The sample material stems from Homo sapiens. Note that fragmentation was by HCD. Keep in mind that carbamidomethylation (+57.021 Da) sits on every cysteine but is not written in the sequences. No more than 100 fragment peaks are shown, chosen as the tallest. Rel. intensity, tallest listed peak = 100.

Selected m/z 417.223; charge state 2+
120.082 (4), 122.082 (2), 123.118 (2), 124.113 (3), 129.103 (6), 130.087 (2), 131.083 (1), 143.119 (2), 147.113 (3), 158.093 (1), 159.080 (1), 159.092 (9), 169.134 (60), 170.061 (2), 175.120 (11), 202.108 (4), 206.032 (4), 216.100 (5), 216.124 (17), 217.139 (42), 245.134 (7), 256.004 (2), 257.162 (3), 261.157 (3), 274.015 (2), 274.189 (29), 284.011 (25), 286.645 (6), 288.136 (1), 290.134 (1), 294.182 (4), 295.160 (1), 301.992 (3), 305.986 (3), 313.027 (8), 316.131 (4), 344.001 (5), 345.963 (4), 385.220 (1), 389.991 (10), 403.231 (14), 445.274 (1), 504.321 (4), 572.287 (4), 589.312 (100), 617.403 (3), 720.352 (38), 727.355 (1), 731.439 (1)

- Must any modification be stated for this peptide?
  None to report.

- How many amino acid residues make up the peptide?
  6 residues long.

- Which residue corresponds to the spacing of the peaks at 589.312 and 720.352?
  The difference is 131.040, which corresponds to methionine (M), residue mass 131.040.

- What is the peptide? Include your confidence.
  LMWEVR (confidence 99%)

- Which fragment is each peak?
  y1-NH3 at 158.093, immonium W at 159.092, y1 at 175.120, a2 at 217.139, b2 at 245.134, y2-NH3 at 257.162, y2 at 274.189, y4-NH3²⁺ at 286.645, WE-CO internal at 288.136, y4²⁺ at 295.160, WE internal at 316.131, y3-H2O at 385.220, y3 at 403.231, y4-NH3 at 572.287, y4 at 589.312, y5 at 720.352

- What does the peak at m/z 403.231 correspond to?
  The peak at m/z 403.231 is the ion y3, which here means the last 3 residues (EVR), charge 1+.

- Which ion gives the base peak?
  m/z 589.312 corresponds to y4, i.e. the last 4 residues (WEVR), charge 1+.